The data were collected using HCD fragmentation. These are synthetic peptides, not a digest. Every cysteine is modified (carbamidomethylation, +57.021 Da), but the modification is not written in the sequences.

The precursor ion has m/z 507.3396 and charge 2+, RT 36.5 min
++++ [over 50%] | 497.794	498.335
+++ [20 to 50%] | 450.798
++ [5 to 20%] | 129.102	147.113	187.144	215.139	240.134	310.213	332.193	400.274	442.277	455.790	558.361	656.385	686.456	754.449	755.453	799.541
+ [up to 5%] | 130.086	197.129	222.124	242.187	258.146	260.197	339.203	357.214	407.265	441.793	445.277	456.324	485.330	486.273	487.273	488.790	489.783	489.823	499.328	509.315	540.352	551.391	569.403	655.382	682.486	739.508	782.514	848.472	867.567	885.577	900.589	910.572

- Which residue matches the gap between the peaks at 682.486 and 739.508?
  Measured gap 57.022 versus residue mass 57.021: a match to glycine (G).

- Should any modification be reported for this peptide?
  None to report.

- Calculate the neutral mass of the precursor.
  By the relation M = (m/z − 1.00728) × 2, M is 1012.665 Da.

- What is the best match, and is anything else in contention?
  LTLKLLGQK - almost certain, 99%

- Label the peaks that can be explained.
    147.11 y1
  332.19 y3
  445.28 y4
  558.36 y5
  686.46 y6
  799.54 y7
  400.27 y7++
  900.59 y8
  450.80 y8++
  215.14 b2
  569.40 b5
  682.49 b6
  739.51 b7
  867.57 b8
  129.10 y1-H2O
  130.09 y1-NH3
  258.15 y2-NH3
  782.51 y7-NH3
  441.79 y8-H2O++
  197.13 b2-H2O
  310.21 b3-H2O
  551.39 b5-H2O
  187.14 a2
  498.34 prec-H2O++
  242.19 internal-LK

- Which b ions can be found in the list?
  b2, b5, b6, b7 and b8.

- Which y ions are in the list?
  y1, y3, y4, y5, y6, y7 and y8.

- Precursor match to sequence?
  Theoretical m/z = 507.3395, thus error = +0.2 ppm.

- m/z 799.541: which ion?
  You are looking at y7 at m/z 799.541, which corresponds to the last 7 residues (LKLLGQK), charge 1+.